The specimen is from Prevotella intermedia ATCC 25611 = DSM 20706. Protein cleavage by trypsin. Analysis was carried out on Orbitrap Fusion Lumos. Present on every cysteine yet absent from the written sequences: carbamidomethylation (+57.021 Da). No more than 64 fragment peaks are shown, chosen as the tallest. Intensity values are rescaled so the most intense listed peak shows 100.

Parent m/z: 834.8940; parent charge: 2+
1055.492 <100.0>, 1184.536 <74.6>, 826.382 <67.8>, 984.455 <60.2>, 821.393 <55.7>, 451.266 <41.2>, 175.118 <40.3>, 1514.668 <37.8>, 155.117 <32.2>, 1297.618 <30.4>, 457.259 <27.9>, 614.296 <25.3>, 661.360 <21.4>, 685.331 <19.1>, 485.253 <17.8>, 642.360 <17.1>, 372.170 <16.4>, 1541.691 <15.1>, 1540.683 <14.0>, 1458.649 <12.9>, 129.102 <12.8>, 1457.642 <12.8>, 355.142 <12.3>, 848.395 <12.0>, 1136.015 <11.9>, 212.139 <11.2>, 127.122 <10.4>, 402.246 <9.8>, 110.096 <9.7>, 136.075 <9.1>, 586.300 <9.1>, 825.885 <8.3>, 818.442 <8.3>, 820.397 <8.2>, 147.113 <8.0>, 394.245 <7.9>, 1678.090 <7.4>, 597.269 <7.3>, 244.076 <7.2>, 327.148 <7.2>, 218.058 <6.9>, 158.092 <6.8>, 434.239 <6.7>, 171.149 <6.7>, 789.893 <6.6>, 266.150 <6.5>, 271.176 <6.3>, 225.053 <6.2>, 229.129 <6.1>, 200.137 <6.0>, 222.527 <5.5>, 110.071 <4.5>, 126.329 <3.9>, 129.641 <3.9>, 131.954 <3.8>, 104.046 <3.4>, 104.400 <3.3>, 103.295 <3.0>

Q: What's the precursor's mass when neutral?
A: That works out to 1667.773 Da: (m/z − 1.00728) × 2.

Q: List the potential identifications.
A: [Delta:H(2)C(2)]-KGCLEAYCSATGVAR (fairly high, 90%)

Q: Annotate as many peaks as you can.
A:
- 127.122: a1
- 136.075: Y immonium
- 155.117: b1
- 158.092: y1-NH3
- 175.118: y1
- 212.139: b2
- 218.058: int GC
- 229.129: y2-NH3
- 355.142: b3-NH3
- 372.170: b3
- 402.246: y4
- 457.259: a4
- 485.253: b4
- 586.300: a5
- 597.269: b5-NH3
- 614.296: b5
- 661.360: y7
- 685.331: b6
- 820.397: a7
- 821.393: y8
- 825.885: p-H2O(2+)
- 826.382: p-NH3(2+)
- 848.395: b7
- 984.455: y9
- 1055.492: y10
- 1184.536: y11
- 1297.618: y12
- 1457.642: y13
- 1458.649: y13 13C
- 1514.668: y14

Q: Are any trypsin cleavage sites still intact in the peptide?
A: Cleavage did not occur after K1; the total is 1.

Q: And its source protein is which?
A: Glucokinase (PI172_1008, A0AAD1F798), residues 189 to 203 (not unique: other genes encoding it, 13).

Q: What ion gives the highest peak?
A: The signal at m/z 1055.492 corresponds to y10, namely the last 10 residues (AYCSATGVAR), charge 1+.